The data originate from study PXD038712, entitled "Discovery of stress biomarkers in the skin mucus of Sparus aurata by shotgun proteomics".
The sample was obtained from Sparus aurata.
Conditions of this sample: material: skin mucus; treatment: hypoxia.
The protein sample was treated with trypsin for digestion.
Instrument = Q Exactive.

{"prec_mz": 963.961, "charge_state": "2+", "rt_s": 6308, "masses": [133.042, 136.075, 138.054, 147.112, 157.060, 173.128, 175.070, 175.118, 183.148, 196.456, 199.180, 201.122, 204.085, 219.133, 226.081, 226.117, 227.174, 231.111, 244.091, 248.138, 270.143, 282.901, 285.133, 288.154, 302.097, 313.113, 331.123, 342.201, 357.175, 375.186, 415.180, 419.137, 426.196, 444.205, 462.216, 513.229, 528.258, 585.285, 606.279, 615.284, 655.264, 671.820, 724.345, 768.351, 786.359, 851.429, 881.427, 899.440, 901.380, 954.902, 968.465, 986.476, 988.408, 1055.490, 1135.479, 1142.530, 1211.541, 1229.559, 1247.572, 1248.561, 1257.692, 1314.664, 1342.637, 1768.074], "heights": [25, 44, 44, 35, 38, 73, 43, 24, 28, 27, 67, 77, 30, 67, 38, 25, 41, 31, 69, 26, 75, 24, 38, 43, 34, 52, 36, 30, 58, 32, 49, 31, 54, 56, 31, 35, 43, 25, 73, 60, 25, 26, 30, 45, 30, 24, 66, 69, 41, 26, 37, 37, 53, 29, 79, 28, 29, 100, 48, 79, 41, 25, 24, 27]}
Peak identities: 199.18 [a2], 201.12 [y2-18], 219.13 [y2], 226.08 [int(GEG-18)], 227.17 [b2], 244.09 [int(GEG)], 288.15 [y3-18], 302.10 [int(DGE)], 342.20 [b3], 375.19 [y4-18], 415.18 [int(LDGE)], 462.22 [y5-18], 528.26 [b5], 585.29 [b6], 768.35 [b9-18], 786.36 [b9], 881.43 [b10-18], 899.44 [b10], 968.47 [b11-18], 986.48 [b11], 1055.49 [b12-18], 1142.53 [b13-18], 1229.56 [b14-18], 1247.57 [b14], 1342.64 [y15]
Candidate peptides:
1) LLDGEGGGSISSSSLSSSSLS	highly likely
Mods: none
Elemental formula: C77H131N21O36
Monoisotopic mass: 1925.9066 Da
Organism: Sparus aurata
Observed mass: 1925.907 Da